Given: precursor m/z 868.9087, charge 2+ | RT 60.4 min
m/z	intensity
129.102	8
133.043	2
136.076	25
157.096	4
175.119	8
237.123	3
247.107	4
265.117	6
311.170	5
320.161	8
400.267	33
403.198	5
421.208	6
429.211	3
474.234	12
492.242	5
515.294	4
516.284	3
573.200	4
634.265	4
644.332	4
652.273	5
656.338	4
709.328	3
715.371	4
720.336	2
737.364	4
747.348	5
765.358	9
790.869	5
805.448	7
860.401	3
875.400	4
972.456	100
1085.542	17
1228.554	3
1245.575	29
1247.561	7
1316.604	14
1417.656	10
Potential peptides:
- GVYTAC(+57.02)LPC(+57.02)AEDPKR, probability 99%
PTMs: carbamidomethylation on C6 and carbamidomethylation on C9
Formula: C73H117N21O24S2
Error: +0.4 ppm
Explained intensity: 92%
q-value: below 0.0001
Measured neutral mass: 1735.803 Da
Assignments: 175.119 = y1 +R; 400.267 = y3 +PK; 515.294 = y4 +D; 644.332 = y5 +E; 715.371 = y6 +A; 875.400 = y7 +C(+57.02); 972.456 = y8 +P; 1085.542 = y9 +L; 1245.575 = y10 +C(+57.02); 1316.604 = y11 +A; 1417.656 = y12 +T; 709.328 = y12^2+; 790.869 = y13^2+ +Y; 157.096 = b2 +GV; 320.161 = b3 +Y; 421.208 = b4 +T; 492.242 = b5 +A; 652.273 = b6 +C(+57.02); 765.358 = b7 +L; 1228.554 = y10-NH3; 403.198 = b4-H2O; 474.234 = b5-H2O; 634.265 = b6-H2O; 747.348 = b7-H2O; 129.102 = a2; 737.364 = a7; 860.401 = parent-NH3^2+; 237.123 = internal YT-CO; 247.107 = internal YT-H2O; 265.117 = internal YT; 573.200 = internal PC(+57.02)AED; 133.043 = immonium C(cam); 136.076 = immonium Y

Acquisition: Proteolysis was carried out with trypsin. Mass spectrometer Orbitrap Exploris 480, fragmentation HCD.